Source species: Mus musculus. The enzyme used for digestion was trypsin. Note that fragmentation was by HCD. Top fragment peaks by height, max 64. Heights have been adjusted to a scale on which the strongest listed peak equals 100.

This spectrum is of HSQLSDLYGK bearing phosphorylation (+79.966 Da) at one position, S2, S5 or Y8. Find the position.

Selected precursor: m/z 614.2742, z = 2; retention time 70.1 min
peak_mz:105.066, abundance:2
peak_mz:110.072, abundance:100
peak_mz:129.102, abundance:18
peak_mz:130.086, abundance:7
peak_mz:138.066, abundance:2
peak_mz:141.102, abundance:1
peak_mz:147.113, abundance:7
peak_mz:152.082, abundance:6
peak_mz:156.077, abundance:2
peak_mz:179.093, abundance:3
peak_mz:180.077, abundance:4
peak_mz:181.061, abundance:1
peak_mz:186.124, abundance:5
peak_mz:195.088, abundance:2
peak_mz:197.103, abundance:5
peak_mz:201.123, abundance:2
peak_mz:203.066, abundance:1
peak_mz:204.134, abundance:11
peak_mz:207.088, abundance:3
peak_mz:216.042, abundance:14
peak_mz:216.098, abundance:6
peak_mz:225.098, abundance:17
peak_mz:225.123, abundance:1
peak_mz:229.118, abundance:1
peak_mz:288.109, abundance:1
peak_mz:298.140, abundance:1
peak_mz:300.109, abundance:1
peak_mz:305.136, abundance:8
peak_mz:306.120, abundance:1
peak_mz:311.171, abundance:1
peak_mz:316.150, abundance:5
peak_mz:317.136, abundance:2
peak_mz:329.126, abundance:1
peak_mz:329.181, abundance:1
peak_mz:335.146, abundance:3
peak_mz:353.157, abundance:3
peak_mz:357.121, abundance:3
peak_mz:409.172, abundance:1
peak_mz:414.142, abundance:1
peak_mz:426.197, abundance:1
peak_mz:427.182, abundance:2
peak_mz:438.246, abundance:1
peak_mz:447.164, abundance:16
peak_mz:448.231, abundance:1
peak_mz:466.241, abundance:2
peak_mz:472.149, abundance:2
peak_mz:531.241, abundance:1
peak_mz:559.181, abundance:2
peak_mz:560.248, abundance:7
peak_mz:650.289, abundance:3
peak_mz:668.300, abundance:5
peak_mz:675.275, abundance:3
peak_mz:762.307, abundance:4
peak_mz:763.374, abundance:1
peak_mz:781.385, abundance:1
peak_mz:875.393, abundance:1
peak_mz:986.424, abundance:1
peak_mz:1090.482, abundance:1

Take y3 at 447.164, y4 at 560.248 and b6 at 668.300: this evidence fits Y8 and not S5. Judged by b2 at 225.098, y3 at 447.164 and y4 at 560.248, the fit is to Y8 and not to S2. HSQLSDLY(ph)GK, with Y8 as the site.

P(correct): 99%
Assignments: 147.113 (y1) | 204.134 (y2) | 447.164 (y3) | 560.248 (y4) | 675.275 (y5) | 762.307 (y6) | 875.393 (y7) | 1090.482 (y9) | 225.098 (b2) | 353.157 (b3) | 466.241 (b4) | 668.300 (b6) | 781.385 (b7) | 129.102 (y1-H2O) | 130.086 (y1-NH3) | 186.124 (y2-H2O) | 986.424 (y8-NH3) | 207.088 (b2-H2O) | 335.146 (b3-H2O) | 448.231 (b4-H2O) | 650.289 (b6-H2O) | 763.374 (b7-H2O) | 197.103 (a2) | 438.246 (a4) | 201.123 (LS internal) | 203.066 (SD internal) | 216.098 (SQ internal) | 229.118 (DL internal) | 298.140 (LSD-H2O internal) | 311.171 (SQL-H2O internal) | 316.150 (LSD internal) | 329.126 (LY(ph)-CO internal) | 329.181 (SQL internal) | 357.121 (LY(ph) internal) | 414.142 (LY(ph)G internal) | 472.149 (DLY(ph) internal) | 559.181 (SDLY(ph) internal) | 110.072 (immonium H) | 216.042 (immonium Y(ph))